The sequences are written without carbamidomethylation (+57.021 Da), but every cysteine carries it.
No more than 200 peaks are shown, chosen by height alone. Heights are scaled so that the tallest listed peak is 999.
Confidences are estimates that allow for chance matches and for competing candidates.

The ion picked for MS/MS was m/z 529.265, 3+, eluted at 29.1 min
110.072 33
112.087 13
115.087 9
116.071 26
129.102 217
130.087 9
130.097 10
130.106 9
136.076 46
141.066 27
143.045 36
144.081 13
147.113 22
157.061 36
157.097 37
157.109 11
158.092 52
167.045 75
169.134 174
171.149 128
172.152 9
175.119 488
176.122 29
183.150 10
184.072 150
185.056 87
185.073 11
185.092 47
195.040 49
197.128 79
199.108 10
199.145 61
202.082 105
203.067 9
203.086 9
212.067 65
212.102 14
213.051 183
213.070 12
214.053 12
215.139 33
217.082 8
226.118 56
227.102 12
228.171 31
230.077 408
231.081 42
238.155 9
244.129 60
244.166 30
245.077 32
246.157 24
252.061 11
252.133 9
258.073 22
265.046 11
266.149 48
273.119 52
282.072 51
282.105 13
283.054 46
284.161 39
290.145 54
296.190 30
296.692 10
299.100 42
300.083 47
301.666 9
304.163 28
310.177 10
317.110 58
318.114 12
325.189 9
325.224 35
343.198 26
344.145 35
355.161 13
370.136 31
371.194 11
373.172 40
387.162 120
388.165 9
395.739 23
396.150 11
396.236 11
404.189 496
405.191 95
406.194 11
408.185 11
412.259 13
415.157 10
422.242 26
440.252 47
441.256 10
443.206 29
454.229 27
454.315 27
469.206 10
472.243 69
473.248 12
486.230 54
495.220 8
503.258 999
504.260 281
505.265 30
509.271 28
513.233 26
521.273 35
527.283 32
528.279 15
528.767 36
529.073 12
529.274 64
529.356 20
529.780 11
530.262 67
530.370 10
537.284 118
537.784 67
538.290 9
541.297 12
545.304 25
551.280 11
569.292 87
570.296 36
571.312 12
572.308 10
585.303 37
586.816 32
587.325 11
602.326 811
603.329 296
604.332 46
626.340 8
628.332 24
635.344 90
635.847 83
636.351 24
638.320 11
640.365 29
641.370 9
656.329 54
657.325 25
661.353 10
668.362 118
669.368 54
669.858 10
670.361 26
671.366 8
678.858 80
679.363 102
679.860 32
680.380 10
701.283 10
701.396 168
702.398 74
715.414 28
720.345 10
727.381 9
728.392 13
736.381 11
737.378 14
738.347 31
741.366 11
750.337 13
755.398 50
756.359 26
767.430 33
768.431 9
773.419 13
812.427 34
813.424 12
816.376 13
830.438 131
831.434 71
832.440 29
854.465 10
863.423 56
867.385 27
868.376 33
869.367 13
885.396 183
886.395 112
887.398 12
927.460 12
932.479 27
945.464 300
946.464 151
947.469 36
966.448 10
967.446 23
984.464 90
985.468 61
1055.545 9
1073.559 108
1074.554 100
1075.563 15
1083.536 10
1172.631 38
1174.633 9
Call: NDSPVKDEVVVNDR (confident)
Chemical formula: C65H108N20O26
Precursor neutral mass: 1584.773 Da
Interpreted peaks: R-NH3 immonium = 112.087; SP-CO internal = 157.097; y1-H2O = 157.109; y1-NH3 = 158.092; PV-CO internal = 169.134; VV-CO internal = 171.149; VV-CO internal 13C = 172.152; y1 = 175.119; y1 13C = 176.122; DS-H2O internal = 185.056; SP internal = 185.092; PV internal = 197.128; VV internal = 199.145; a2 = 202.082; DS internal = 203.067; a2 13C = 203.086; b2-H2O = 212.067; b2-NH3 = 213.051; b2-H2O 13C = 213.070; b2-NH3 13C = 214.053; DE-CO internal = 217.082; VK internal = 228.171; b2 = 230.077; b2 13C = 231.081; KD internal = 244.129; DE internal = 245.077; y4 2+ = 252.133; SPV-H2O internal = 266.149; y2-NH3 = 273.119; SPV internal = 284.161; y2 = 290.145; b3-H2O = 299.100; b3-NH3 = 300.083; y5 2+ = 301.666; b3 = 317.110; b3 13C = 318.114; PVK internal = 325.224; VKD internal = 343.198; DEV internal = 344.145; KDE-H2O internal = 355.161; KDE internal = 373.172; y3-NH3 = 387.162; y3-NH3 13C = 388.165; b4-H2O = 396.150; y3 = 404.189; y3 13C = 405.191; y3 13C2 = 406.194; SPVK internal = 412.259; PVKD internal = 440.252; PVKD internal 13C = 441.256; b8 2+ = 443.206; VKDE internal = 472.243; VKDE internal 13C = 473.248; y4-NH3 = 486.230; b5-H2O = 495.220; y4 = 503.258; y4 13C = 504.260; y4 13C2 = 505.265; b5 = 513.233; y9 2+ = 537.284; y9 2+ 13C = 537.784; y9 2+ 13C2 = 538.290; PVKDE internal = 569.292; PVKDE internal 13C = 570.296; y5-NH3 = 585.303; y10 2+ = 586.816; y5 = 602.326; y5 13C = 603.329; y5 13C2 = 604.332; y11-H2O 2+ = 626.340; y11 2+ = 635.344; y11 2+ 13C = 635.847; y11 2+ 13C2 = 636.351; PVKDEV internal = 668.362; PVKDEV internal 13C = 669.368; y12-H2O 2+ = 669.858; y12 2+ = 678.858; y12 2+ 13C = 679.363; y12 2+ 13C2 = 679.860; y6 = 701.396; y6 13C = 702.398; y13 2+ = 736.381; b7-H2O = 738.347; b7 = 756.359; y7-H2O = 812.427; y7-H2O 13C = 813.424; y7 = 830.438; y7 13C = 831.434; y7 13C2 = 832.440; b8-H2O = 867.385; b8-NH3 = 868.376; b8 = 885.396; b8 13C = 886.395; b8 13C2 = 887.398; y8-H2O = 927.460; y8 = 945.464; y8 13C = 946.464; y8 13C2 = 947.469; b9-H2O = 966.448; b9-NH3 = 967.446; b9 = 984.464; b9 13C = 985.468; y9-H2O = 1055.545; y9 = 1073.559; y9 13C = 1074.554; y9 13C2 = 1075.563; b10 = 1083.536; y10 = 1172.631

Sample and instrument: The origin of the sample is Homo sapiens. Peptides were fragmented with HCD.